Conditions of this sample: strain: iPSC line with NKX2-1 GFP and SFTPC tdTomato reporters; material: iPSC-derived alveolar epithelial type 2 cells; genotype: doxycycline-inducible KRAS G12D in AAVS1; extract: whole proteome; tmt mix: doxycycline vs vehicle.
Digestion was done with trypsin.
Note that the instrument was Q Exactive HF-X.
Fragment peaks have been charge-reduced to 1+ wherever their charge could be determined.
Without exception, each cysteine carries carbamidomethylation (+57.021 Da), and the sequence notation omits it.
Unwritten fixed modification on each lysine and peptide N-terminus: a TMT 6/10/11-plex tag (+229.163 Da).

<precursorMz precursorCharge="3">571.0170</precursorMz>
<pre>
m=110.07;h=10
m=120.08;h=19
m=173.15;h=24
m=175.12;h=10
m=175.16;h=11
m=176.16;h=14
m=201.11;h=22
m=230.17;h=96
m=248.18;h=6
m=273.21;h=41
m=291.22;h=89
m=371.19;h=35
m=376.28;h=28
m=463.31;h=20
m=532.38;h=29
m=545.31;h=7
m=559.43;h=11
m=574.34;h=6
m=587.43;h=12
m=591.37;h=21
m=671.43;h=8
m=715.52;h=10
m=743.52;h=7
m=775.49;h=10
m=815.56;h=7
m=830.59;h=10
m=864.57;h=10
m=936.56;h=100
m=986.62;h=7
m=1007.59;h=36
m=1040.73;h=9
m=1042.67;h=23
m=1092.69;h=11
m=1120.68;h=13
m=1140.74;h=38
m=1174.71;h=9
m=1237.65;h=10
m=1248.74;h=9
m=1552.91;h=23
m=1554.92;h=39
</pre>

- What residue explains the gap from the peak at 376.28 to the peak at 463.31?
  The gap amounts to 87.03; the matching residue is serine (S) at residue mass 87.03.

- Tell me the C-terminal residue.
  Lysine, symbol K.

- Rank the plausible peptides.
  KFSDAIQSK
Posterior probability: 0.99
Close rivals: none

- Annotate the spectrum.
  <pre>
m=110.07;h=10 ?
m=120.08;h=19 imm F
m=173.15;h=24 ?
m=175.12;h=10 ?
m=175.16;h=11 ?
m=176.16;h=14 ?
m=201.11;h=22 ?
m=230.17;h=96 cleaved tag
m=248.18;h=6 ?
m=273.21;h=41 ?
m=291.22;h=89 ?
m=371.19;h=35 ?
m=376.28;h=28 y1
m=463.31;h=20 y2
m=532.38;h=29 ?
m=545.31;h=7 ?
m=559.43;h=11 a1
m=574.34;h=6 y3-NH3
m=587.43;h=12 b1
m=591.37;h=21 y3
m=671.43;h=8 ?
m=715.52;h=10 ?
m=743.52;h=7 ?
m=775.49;h=10 y5
m=815.56;h=7 ?
m=830.59;h=10 ?
m=864.57;h=10 ?
m=936.56;h=100 b4
m=986.62;h=7 ?
m=1007.59;h=36 b5
m=1040.73;h=9 ?
m=1042.67;h=23 ?
m=1092.69;h=11 a6
m=1120.68;h=13 b6
m=1140.74;h=38 ?
m=1174.71;h=9 ?
m=1237.65;h=10 ?
m=1248.74;h=9 b7
m=1552.91;h=23 ?
m=1554.92;h=39 ?
</pre>

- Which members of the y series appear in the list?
  y1, y2, y3 and y5.

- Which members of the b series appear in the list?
  b1, b4, b5, b6 and b7.

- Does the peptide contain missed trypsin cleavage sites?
  Missed sites: 1, after K1.